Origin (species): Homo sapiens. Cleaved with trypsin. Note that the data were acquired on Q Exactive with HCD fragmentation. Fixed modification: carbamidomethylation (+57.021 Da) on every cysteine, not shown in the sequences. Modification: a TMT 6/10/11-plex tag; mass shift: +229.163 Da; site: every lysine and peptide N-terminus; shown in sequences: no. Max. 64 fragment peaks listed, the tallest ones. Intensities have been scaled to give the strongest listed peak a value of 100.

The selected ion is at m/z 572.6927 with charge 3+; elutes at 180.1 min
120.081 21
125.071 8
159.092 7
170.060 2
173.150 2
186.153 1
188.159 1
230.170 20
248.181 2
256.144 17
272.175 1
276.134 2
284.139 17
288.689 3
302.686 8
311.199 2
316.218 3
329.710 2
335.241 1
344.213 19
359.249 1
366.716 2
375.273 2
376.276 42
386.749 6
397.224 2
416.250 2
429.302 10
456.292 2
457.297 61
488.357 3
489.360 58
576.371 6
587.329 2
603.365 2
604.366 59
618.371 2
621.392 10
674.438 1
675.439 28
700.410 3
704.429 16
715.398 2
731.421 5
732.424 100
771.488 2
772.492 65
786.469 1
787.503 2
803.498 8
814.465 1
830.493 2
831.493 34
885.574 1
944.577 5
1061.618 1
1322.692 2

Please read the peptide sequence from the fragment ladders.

A neutral mass of 1715.056 Da follows from the precursor at m/z 572.6927 with charge 3+.

The y series is read from the C-terminus and starts from water plus a proton (19.018):
y1 376.276: +357.258 = K(+229.16)
y2 489.360: +113.084 = L/I
y3 675.439: +186.079 = W
y4 772.492: +97.053 = P
y5 885.574: +113.082 = L/I
The last y ion falls 830.49 short of MH+, which corresponds to residues left unassigned

b ladder, read from the N-terminal end, beginning with a proton (1.007):
b1 344.213: +343.206 = N with the terminal +229.16
b2 457.297: +113.084 = L/I
b3 604.366: +147.069 = F
b4 732.424: +128.058 = Q
b5 831.493: +99.069 = V
b6 944.577: +113.084 = L/I

Matched peptide: NLFQVLPWLK. Calculated mass: 1715.054 Da. The mass differences alone cannot distinguish L from I.

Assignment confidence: near certain
What each peak is:
376.276 y1
489.360 y2
675.439 y3
772.492 y4
386.749 y4²⁺
885.574 y5
344.213 b1
457.297 b2
604.366 b3
732.424 b4
831.493 b5
944.577 b6
359.249 y1-NH3
329.710 y3-NH3²⁺
715.398 b4-NH3
814.465 b5-NH3
316.218 a1
429.302 a2
576.371 a3
704.429 a4
803.498 a5
256.144 internal PW-CO
276.134 internal FQ
284.139 internal PW
397.224 internal LPW
120.081 immonium F
159.092 immonium W
230.170 tag ion